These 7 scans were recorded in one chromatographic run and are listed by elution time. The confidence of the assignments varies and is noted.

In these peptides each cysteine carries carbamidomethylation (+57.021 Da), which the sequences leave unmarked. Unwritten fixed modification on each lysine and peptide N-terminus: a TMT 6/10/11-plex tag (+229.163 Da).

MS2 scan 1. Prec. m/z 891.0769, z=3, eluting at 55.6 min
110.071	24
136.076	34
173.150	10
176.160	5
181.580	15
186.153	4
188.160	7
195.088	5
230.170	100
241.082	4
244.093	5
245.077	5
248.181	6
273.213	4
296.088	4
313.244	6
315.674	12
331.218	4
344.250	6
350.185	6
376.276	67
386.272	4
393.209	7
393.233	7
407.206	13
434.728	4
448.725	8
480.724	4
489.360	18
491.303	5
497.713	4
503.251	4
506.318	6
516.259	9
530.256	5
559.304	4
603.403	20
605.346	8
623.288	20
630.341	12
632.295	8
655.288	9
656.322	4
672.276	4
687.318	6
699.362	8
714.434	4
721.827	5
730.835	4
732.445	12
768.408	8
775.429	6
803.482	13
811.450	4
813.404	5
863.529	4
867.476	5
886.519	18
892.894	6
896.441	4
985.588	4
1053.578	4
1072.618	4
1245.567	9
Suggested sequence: REDS[+79.9663]NM[+15.9949]YADQSVM[+15.9949]AENIK
ID confidence: secure
Species: Plasmodium falciparum
Matched peaks:
110.071	24	unassigned
136.076	34	Y immonium
173.150	10	unassigned
176.160	5	unassigned
181.580	15	unassigned
186.153	4	unassigned
188.160	7	unassigned
195.088	5	unassigned
230.170	100	whole tag
241.082	4	unassigned
244.093	5	unassigned
245.077	5	unassigned
248.181	6	unassigned
273.213	4	unassigned
296.088	4	unassigned
313.244	6	unassigned
315.674	12	b3(2+)
331.218	4	unassigned
344.250	6	unassigned
350.185	6	b4-H3PO4(2+)
376.276	67	y1
386.272	4	b1
393.209	7	unassigned
393.233	7	unassigned
407.206	13	b5-H3PO4(2+)
434.728	4	unassigned
448.725	8	unassigned
480.724	4	b6-H3PO4(2+)
489.360	18	y2
491.303	5	unassigned
497.713	4	unassigned
503.251	4	unassigned
506.318	6	unassigned
516.259	9	unassigned
530.256	5	unassigned
559.304	4	unassigned
603.403	20	y3
605.346	8	unassigned
623.288	20	unassigned
630.341	12	b3
632.295	8	unassigned
655.288	9	b9-H3PO4(2+)
656.322	4	unassigned
672.276	4	unassigned
687.318	6	unassigned
699.362	8	b4-H3PO4
714.434	4	y4-H2O
721.827	5	unassigned
730.835	4	unassigned
732.445	12	y4
768.408	8	unassigned
775.429	6	unassigned
803.482	13	y5
811.450	4	unassigned
813.404	5	b5-H3PO4
863.529	4	unassigned
867.476	5	unassigned
886.519	18	y6-CH4SO
892.894	6	unassigned
896.441	4	unassigned
985.588	4	y7-CH4SO
1053.578	4	unassigned
1072.618	4	y8-CH4SO
1245.567	9	unassigned

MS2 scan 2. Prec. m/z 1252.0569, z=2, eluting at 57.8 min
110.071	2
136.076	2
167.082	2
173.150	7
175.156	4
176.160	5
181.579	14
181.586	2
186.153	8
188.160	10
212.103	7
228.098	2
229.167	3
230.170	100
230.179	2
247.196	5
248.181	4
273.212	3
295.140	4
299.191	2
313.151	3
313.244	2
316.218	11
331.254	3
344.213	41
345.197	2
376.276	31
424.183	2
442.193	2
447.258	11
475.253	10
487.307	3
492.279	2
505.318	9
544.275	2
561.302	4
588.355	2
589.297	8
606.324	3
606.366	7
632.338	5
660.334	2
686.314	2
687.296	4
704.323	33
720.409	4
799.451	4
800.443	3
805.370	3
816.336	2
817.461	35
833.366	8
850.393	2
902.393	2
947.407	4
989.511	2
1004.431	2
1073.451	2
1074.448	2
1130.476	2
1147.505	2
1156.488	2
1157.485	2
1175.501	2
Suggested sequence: NMNDENGS[+79.9663]TIEGDPNTEK
ID confidence: favoured
Other contenders: NMNDENGST[+79.9663]IEGDPNTEK (outside chance)
The fragments leave the site open.
Species: Plasmodium falciparum
Matched peaks, taking the likeliest candidate:
110.071	2	unassigned
136.076	2	unassigned
167.082	2	unassigned
173.150	7	unassigned
175.156	4	unassigned
176.160	5	unassigned
181.579	14	unassigned
181.586	2	unassigned
186.153	8	unassigned
188.160	10	unassigned
212.103	7	int PN
228.098	2	unassigned
229.167	3	unassigned
230.170	100	whole tag
230.179	2	unassigned
247.196	5	unassigned
248.181	4	unassigned
273.212	3	unassigned
295.140	4	int PNT-H2O
299.191	2	unassigned
313.151	3	int PNT
313.244	2	unassigned
316.218	11	a1
331.254	3	unassigned
344.213	41	b1
345.197	2	unassigned
376.276	31	y1
424.183	2	unassigned
442.193	2	int PNTE
447.258	11	a2
475.253	10	b2
487.307	3	y2-H2O
492.279	2	unassigned
505.318	9	y2
544.275	2	unassigned
561.302	4	a3
588.355	2	y3-H2O
589.297	8	b3
606.324	3	unassigned
606.366	7	y3
632.338	5	unassigned
660.334	2	unassigned
686.314	2	b4-H2O
687.296	4	b4-NH3
704.323	33	b4
720.409	4	y4
799.451	4	y5-H2O
800.443	3	unassigned
805.370	3	a5
816.336	2	b5-NH3
817.461	35	y5
833.366	8	b5
850.393	2	unassigned
902.393	2	unassigned
947.407	4	b6
989.511	2	y7
1004.431	2	b7
1073.451	2	b8-H3PO4
1074.448	2	b8-H3PO4 13C
1130.476	2	unassigned
1147.505	2	unassigned
1156.488	2	unassigned
1157.485	2	unassigned
1175.501	2	unassigned

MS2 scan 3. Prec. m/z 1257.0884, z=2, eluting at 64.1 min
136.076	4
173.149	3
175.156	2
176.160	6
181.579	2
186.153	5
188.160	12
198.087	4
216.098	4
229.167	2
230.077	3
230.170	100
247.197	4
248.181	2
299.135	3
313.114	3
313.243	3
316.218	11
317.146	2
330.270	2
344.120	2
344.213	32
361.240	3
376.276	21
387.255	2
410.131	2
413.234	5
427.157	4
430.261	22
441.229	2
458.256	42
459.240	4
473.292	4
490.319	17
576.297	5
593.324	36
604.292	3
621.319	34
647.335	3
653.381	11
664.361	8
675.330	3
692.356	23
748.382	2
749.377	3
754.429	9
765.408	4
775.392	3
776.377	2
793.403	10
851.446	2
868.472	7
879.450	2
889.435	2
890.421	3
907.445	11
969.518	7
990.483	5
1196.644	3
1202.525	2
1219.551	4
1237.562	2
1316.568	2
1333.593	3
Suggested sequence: NNYATNT[+79.9663]NDNITNTYNK
ID confidence: secure
Species: Plasmodium falciparum
Matched peaks:
136.076	4	Y immonium
173.149	3	unassigned
175.156	2	unassigned
176.160	6	unassigned
181.579	2	unassigned
186.153	5	unassigned
188.160	12	unassigned
198.087	4	int TN-H2O
216.098	4	int TN
229.167	2	unassigned
230.077	3	int ND
230.170	100	whole tag
247.197	4	unassigned
248.181	2	unassigned
299.135	3	int TNT-H2O
313.114	3	unassigned
313.243	3	unassigned
316.218	11	a1
317.146	2	int TNT
330.270	2	unassigned
344.120	2	int NDN
344.213	32	b1
361.240	3	unassigned
376.276	21	y1
387.255	2	unassigned
410.131	2	unassigned
413.234	5	unassigned
427.157	4	unassigned
430.261	22	a2
441.229	2	b2-NH3
458.256	42	b2
459.240	4	unassigned
473.292	4	y2-NH3
490.319	17	y2
576.297	5	unassigned
593.324	36	a3
604.292	3	b3-NH3
621.319	34	b3
647.335	3	y9-H2O(2+)
653.381	11	y3
664.361	8	a4
675.330	3	b4-NH3
692.356	23	b4
748.382	2	unassigned
749.377	3	unassigned
754.429	9	y4
765.408	4	a5
775.392	3	b5-H2O
776.377	2	b5-NH3
793.403	10	b5
851.446	2	y5-NH3
868.472	7	y5
879.450	2	a6
889.435	2	b6-H2O
890.421	3	b6-NH3
907.445	11	b6
969.518	7	y6
990.483	5	b7-H3PO4
1196.644	3	y8
1202.525	2	unassigned
1219.551	4	b9-H3PO4
1237.562	2	unassigned
1316.568	2	unassigned
1333.593	3	b10-H3PO4

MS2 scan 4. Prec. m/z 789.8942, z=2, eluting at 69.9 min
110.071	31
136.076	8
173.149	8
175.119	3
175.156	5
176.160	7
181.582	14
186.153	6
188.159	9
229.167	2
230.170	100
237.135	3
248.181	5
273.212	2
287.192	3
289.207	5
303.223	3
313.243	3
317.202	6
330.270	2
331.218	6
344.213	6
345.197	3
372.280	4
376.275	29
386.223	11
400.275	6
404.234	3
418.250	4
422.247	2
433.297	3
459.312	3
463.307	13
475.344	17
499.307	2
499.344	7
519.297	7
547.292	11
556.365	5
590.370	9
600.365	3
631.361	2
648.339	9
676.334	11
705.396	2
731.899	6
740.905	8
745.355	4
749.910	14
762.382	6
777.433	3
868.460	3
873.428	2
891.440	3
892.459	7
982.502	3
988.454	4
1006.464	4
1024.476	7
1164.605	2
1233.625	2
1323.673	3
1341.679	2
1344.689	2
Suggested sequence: SS[+79.9663]INYDDVK
ID confidence: secure
Species: Plasmodium falciparum
Matched peaks:
110.071	31	unassigned
136.076	8	Y immonium
173.149	8	unassigned
175.119	3	unassigned
175.156	5	unassigned
176.160	7	unassigned
181.582	14	unassigned
186.153	6	unassigned
188.159	9	unassigned
229.167	2	unassigned
230.170	100	whole tag
237.135	3	unassigned
248.181	5	unassigned
273.212	2	unassigned
287.192	3	unassigned
289.207	5	a1
303.223	3	unassigned
313.243	3	unassigned
317.202	6	b1
330.270	2	unassigned
331.218	6	unassigned
344.213	6	unassigned
345.197	3	unassigned
372.280	4	unassigned
376.275	29	y1
386.223	11	b2-H3PO4
400.275	6	unassigned
404.234	3	unassigned
418.250	4	unassigned
422.247	2	unassigned
433.297	3	unassigned
459.312	3	unassigned
463.307	13	unassigned
475.344	17	y2
499.307	2	b3-H3PO4
499.344	7	unassigned
519.297	7	unassigned
547.292	11	unassigned
556.365	5	unassigned
590.370	9	y3
600.365	3	unassigned
631.361	2	unassigned
648.339	9	unassigned
676.334	11	unassigned
705.396	2	y4
731.899	6	unassigned
740.905	8	precursor-H3PO4(2+)
745.355	4	unassigned
749.910	14	unassigned
762.382	6	unassigned
777.433	3	unassigned
868.460	3	y5
873.428	2	unassigned
891.440	3	b6-H3PO4
892.459	7	unassigned
982.502	3	y6
988.454	4	unassigned
1006.464	4	b7-H3PO4
1024.476	7	unassigned
1164.605	2	y8-H3PO4
1233.625	2	unassigned
1323.673	3	unassigned
1341.679	2	unassigned
1344.689	2	unassigned

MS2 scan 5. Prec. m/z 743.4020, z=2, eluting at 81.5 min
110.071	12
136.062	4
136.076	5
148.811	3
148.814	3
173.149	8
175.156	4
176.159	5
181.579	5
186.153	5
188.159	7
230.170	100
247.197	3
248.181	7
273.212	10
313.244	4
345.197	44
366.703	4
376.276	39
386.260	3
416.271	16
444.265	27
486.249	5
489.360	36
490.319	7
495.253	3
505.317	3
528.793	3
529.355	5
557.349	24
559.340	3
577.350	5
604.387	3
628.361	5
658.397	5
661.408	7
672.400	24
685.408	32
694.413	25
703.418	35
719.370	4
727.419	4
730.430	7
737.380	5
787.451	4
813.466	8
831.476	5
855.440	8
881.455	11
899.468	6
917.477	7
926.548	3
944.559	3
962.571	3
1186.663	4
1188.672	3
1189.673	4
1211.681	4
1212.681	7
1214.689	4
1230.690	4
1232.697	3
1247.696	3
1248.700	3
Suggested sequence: DVLTS[+79.9663]GDIK
ID confidence: secure
Species: Plasmodium falciparum
Matched peaks:
110.071	12	unassigned
136.062	4	unassigned
136.076	5	unassigned
148.811	3	unassigned
148.814	3	unassigned
173.149	8	unassigned
175.156	4	unassigned
176.159	5	unassigned
181.579	5	unassigned
186.153	5	unassigned
188.159	7	unassigned
230.170	100	whole tag
247.197	3	unassigned
248.181	7	unassigned
273.212	10	unassigned
313.244	4	unassigned
345.197	44	b1
366.703	4	unassigned
376.276	39	y1
386.260	3	unassigned
416.271	16	a2
444.265	27	b2
486.249	5	unassigned
489.360	36	y2
490.319	7	unassigned
495.253	3	unassigned
505.317	3	unassigned
528.793	3	unassigned
529.355	5	a3
557.349	24	b3
559.340	3	unassigned
577.350	5	unassigned
604.387	3	y3
628.361	5	unassigned
658.397	5	b4
661.408	7	y4
672.400	24	unassigned
685.408	32	unassigned
694.413	25	precursor-H3PO4(2+)
703.418	35	unassigned
719.370	4	unassigned
727.419	4	b5-H3PO4
730.430	7	y5-H3PO4
737.380	5	unassigned
787.451	4	unassigned
813.466	8	unassigned
831.476	5	y6-H3PO4
855.440	8	unassigned
881.455	11	unassigned
899.468	6	b7-H3PO4
917.477	7	unassigned
926.548	3	unassigned
944.559	3	y7-H3PO4
962.571	3	unassigned
1186.663	4	unassigned
1188.672	3	unassigned
1189.673	4	unassigned
1211.681	4	unassigned
1212.681	7	unassigned
1214.689	4	unassigned
1230.690	4	unassigned
1232.697	3	unassigned
1247.696	3	unassigned
1248.700	3	unassigned

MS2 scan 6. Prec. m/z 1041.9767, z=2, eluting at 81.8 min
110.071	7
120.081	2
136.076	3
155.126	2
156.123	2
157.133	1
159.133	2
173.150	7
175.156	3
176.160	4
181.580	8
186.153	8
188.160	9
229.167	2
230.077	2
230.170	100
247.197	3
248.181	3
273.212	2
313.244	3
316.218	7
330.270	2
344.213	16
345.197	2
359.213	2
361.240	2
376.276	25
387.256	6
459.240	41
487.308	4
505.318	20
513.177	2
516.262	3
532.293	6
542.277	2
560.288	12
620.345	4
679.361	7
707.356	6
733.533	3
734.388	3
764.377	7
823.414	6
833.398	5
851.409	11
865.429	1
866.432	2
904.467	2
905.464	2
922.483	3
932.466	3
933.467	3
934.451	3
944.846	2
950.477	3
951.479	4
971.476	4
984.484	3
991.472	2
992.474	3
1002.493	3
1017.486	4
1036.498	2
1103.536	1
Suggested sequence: NDTFGSVTS[+79.9663]MNDEK
ID confidence: favoured
Other contenders: NDTFGSVT[+79.9663]SMNDEK (outside chance)
The fragments leave the site open.
Species: Plasmodium falciparum
Matched peaks, taking the likeliest candidate:
110.071	7	unassigned
120.081	2	F immonium
136.076	3	unassigned
155.126	2	unassigned
156.123	2	unassigned
157.133	1	unassigned
159.133	2	unassigned
173.150	7	unassigned
175.156	3	unassigned
176.160	4	unassigned
181.580	8	unassigned
186.153	8	unassigned
188.160	9	unassigned
229.167	2	unassigned
230.077	2	int ND
230.170	100	whole tag
247.197	3	unassigned
248.181	3	unassigned
273.212	2	unassigned
313.244	3	unassigned
316.218	7	a1
330.270	2	unassigned
344.213	16	b1
345.197	2	unassigned
359.213	2	unassigned
361.240	2	unassigned
376.276	25	y1
387.256	6	unassigned
459.240	41	b2
487.308	4	y2-H2O
505.318	20	y2
513.177	2	unassigned
516.262	3	unassigned
532.293	6	a3
542.277	2	b3-H2O
560.288	12	b3
620.345	4	y3
679.361	7	a4
707.356	6	b4
733.533	3	unassigned
734.388	3	y4
764.377	7	b5
823.414	6	a6
833.398	5	b6-H2O
851.409	11	b6
865.429	1	y5
866.432	2	unassigned
904.467	2	unassigned
905.464	2	unassigned
922.483	3	a7
932.466	3	b7-H2O
933.467	3	b7-H2O 13C
934.451	3	y6-H3PO4
944.846	2	unassigned
950.477	3	b7
951.479	4	b7 13C
971.476	4	unassigned
984.484	3	unassigned
991.472	2	unassigned
992.474	3	unassigned
1002.493	3	unassigned
1017.486	4	unassigned
1036.498	2	unassigned
1103.536	1	unassigned

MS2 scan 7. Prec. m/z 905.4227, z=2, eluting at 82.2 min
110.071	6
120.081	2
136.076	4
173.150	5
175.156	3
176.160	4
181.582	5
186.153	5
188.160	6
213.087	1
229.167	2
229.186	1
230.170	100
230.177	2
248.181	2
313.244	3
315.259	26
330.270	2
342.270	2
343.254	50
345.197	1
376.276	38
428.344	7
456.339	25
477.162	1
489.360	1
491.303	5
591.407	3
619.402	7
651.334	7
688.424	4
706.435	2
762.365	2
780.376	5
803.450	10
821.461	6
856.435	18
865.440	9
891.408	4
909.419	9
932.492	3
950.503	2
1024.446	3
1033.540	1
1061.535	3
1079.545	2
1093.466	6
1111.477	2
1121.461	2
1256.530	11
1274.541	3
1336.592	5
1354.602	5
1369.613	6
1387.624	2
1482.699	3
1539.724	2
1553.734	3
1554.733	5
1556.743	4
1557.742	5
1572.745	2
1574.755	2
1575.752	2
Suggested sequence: LIYS[+79.9663]DEECDK
ID confidence: secure
Species: Plasmodium falciparum
Matched peaks:
110.071	6	unassigned
120.081	2	unassigned
136.076	4	Y immonium
173.150	5	unassigned
175.156	3	unassigned
176.160	4	unassigned
181.582	5	unassigned
186.153	5	unassigned
188.160	6	unassigned
213.087	1	unassigned
229.167	2	unassigned
229.186	1	unassigned
230.170	100	whole tag
230.177	2	unassigned
248.181	2	unassigned
313.244	3	unassigned
315.259	26	a1
330.270	2	unassigned
342.270	2	unassigned
343.254	50	b1
345.197	1	unassigned
376.276	38	y1
428.344	7	a2
456.339	25	b2
477.162	1	unassigned
489.360	1	unassigned
491.303	5	y2
591.407	3	a3
619.402	7	b3
651.334	7	y3
688.424	4	b4-H3PO4
706.435	2	unassigned
762.365	2	y4-H2O
780.376	5	y4
803.450	10	b5-H3PO4
821.461	6	unassigned
856.435	18	precursor-H3PO4(2+)
865.440	9	unassigned
891.408	4	y5-H2O
909.419	9	y5
932.492	3	b6-H3PO4
950.503	2	unassigned
1024.446	3	y6
1033.540	1	unassigned
1061.535	3	b7-H3PO4
1079.545	2	unassigned
1093.466	6	y7-H3PO4
1111.477	2	unassigned
1121.461	2	unassigned
1256.530	11	y8-H3PO4
1274.541	3	unassigned
1336.592	5	b9-H3PO4
1354.602	5	unassigned
1369.613	6	y9-H3PO4
1387.624	2	unassigned
1482.699	3	unassigned
1539.724	2	unassigned
1553.734	3	unassigned
1554.733	5	unassigned
1556.743	4	unassigned
1557.742	5	unassigned
1572.745	2	unassigned
1574.755	2	unassigned
1575.752	2	unassigned

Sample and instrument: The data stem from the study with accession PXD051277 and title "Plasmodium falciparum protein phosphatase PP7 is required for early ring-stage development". The sample was prepared from Plasmodium falciparum 3D7. Conditions of this sample: strain: 3D7 DiCre PP7-HA:loxP; material: schizonts (saponin-lysed parasite pellet); medium: RPMI 1640 with Albumax II in human erythrocytes; extract: SMOAC phosphopeptide enrichment, basic reversed-phase fractionation; tmt channels: vehicle (DMSO) vs rapamycin-induced PP7 disruption, 5 each; fraction: fraction 4. Digestion was done with trypsin. Recorded with HCD fragmentation (instrument: Orbitrap Eclipse).